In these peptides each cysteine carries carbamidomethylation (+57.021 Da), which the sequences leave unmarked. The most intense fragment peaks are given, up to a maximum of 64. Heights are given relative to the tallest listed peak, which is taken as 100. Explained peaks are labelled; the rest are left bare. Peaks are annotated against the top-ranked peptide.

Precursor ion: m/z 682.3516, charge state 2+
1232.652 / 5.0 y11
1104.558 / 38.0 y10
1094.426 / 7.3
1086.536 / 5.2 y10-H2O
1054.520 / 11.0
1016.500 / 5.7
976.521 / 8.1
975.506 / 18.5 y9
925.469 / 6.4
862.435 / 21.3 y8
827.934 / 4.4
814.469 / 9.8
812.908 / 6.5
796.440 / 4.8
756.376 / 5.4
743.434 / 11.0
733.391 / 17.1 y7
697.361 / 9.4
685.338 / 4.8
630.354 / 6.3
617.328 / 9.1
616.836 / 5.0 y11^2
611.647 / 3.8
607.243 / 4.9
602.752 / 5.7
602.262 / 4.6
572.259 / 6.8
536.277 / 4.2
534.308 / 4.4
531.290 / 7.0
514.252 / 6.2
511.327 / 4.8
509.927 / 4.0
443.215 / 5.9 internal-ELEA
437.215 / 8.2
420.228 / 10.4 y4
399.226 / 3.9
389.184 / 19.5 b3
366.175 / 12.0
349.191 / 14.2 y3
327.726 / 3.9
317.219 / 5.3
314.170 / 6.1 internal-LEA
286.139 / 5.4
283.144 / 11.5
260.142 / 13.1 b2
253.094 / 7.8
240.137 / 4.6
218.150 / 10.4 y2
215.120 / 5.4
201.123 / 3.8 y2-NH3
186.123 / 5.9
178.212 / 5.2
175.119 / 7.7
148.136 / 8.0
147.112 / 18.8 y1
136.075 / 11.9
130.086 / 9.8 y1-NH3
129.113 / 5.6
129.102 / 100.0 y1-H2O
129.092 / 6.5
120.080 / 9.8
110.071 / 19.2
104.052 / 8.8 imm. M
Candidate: MKELEAELAMAK
How sure: near certain
Other contenders: none found
Error: -0.0 ppm; Share of listed intensity explained: 51%; Bonds covered: 9 of 11; Order taken from the database: A6-L8

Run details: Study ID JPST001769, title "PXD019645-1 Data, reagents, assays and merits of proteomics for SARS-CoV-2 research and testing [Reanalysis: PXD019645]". Enzymatic digestion was performed using trypsin. The mass spectrometer used for acquisition was Orbitrap Fusion Lumos.